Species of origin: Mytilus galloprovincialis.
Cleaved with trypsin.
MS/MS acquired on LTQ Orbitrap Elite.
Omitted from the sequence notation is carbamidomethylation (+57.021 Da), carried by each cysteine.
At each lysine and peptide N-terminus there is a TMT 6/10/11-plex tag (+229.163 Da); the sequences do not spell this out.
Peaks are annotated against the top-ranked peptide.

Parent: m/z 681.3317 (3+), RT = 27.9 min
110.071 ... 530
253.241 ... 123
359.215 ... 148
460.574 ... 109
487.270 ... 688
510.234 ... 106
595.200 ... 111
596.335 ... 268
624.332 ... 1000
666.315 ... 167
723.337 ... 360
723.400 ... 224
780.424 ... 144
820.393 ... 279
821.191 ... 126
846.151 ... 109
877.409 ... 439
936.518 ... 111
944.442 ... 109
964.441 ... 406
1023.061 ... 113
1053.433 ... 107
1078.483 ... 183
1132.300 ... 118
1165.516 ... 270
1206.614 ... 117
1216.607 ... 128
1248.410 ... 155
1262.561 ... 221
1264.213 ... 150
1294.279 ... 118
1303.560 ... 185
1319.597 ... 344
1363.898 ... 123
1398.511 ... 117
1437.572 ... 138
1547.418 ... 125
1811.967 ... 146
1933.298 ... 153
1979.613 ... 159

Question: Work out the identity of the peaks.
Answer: 110.07 H immonium | 359.22 b1 | 487.27 b2 | 596.34 a3 | 624.33 b3 | 666.32 y5 | 723.34 y6 | 723.40 b4 | 780.42 b5 | 820.39 y7 | 877.41 y8 | 964.44 y9 | 1078.48 y10 | 1165.52 y11 | 1262.56 y12 | 1319.60 y13

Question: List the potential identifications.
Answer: EQHVGPSNSGPGPHCPR - 99%

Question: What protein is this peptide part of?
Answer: Cysteine and glycine-rich protein (MGAL_10B051568, A0A8B6HEV7), residues 102 to 118; the same sequence is also encoded elsewhere (other genes: 1).

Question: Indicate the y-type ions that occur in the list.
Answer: y5, y6, y7, y8, y9, y10, y11, y12 and y13.